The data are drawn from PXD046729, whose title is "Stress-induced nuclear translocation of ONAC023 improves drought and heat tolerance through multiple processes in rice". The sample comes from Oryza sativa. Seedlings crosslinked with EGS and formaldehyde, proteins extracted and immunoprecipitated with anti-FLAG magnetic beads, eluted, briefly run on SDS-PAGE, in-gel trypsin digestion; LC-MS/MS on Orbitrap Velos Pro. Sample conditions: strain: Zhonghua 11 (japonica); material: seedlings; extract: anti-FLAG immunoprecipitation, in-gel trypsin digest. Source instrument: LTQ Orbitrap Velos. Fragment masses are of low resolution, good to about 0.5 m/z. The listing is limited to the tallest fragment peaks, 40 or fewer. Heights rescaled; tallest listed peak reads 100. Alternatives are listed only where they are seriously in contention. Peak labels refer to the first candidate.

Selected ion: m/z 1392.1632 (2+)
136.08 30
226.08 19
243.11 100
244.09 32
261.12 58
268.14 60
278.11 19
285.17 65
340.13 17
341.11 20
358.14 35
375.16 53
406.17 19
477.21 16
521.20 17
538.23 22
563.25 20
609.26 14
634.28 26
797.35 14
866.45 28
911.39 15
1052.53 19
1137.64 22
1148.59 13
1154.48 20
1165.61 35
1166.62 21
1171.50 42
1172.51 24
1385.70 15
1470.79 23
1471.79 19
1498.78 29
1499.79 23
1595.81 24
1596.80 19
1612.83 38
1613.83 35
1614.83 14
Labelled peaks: nothing assigned
Likeliest peptide: unknown
Observed mass: 2782.312 Da